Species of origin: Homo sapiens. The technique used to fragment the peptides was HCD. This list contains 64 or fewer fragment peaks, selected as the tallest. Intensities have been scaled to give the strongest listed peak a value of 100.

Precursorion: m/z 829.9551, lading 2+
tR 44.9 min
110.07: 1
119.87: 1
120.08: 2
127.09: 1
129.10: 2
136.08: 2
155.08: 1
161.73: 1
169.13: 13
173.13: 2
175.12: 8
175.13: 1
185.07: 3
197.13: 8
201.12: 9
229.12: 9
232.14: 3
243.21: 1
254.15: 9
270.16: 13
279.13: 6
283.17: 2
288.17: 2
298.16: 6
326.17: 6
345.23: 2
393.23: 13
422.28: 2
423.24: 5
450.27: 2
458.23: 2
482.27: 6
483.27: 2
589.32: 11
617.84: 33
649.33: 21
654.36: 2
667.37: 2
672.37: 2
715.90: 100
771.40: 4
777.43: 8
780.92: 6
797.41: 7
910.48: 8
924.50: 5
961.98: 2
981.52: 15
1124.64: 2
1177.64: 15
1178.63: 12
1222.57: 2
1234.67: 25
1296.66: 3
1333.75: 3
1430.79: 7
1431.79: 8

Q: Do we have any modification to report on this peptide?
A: Negative.

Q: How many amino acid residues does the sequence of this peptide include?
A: 15 residues.

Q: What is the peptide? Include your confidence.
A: VEPVGPVGFKPETFR (secure)

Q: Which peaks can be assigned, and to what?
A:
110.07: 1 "none"
119.87: 1 "none"
120.08: 2 "Imm-F"
127.09: 1 "internal GP-CO"
129.10: 2 "none"
136.08: 2 "none"
155.08: 1 "internal GP"
161.73: 1 "none"
169.13: 13 "internal PV-CO"
173.13: 2 "none"
175.12: 8 "y(1)"
175.13: 1 "none"
185.07: 3 "none"
197.13: 8 "internal PV"
201.12: 9 "a(2)"
229.12: 9 "b(2)"
232.14: 3 "none"
243.21: 1 "none"
254.15: 9 "internal PVG"
270.16: 13 "none"
279.13: 6 "none"
283.17: 2 "none"
288.17: 2 "none"
298.16: 6 "none"
326.17: 6 "b(3)"
345.23: 2 "none"
393.23: 13 "none"
422.28: 2 "none"
423.24: 5 "y(3)"
450.27: 2 "none"
458.23: 2 "none"
482.27: 6 "b(5)"
483.27: 2 "none"
589.32: 11 "y(10)²⁺"
617.84: 33 "y(11)²⁺"
649.33: 21 "y(5)"
654.36: 2 "none"
667.37: 2 "y(12)²⁺"
672.37: 2 "none"
715.90: 100 "y(13)²⁺"
771.40: 4 "y(14)-H2O²⁺"
777.43: 8 "y(6)"
780.92: 6 "none"
797.41: 7 "none"
910.48: 8 "none"
924.50: 5 "y(7)"
961.98: 2 "none"
981.52: 15 "y(8)"
1124.64: 2 "none"
1177.64: 15 "y(10)"
1178.63: 12 "none"
1222.57: 2 "none"
1234.67: 25 "y(11)"
1296.66: 3 "none"
1333.75: 3 "y(12)"
1430.79: 7 "y(13)"
1431.79: 8 "y(13) M+1"

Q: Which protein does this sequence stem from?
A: Large ribosomal subunit protein mL37 (MRPL37, Q9BZE1), residues 398 to 412.

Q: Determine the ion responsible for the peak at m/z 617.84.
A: m/z 617.84 is due to y(11)²⁺, that is, the last 11 residues (GPVGFKPETFR), charge 2+.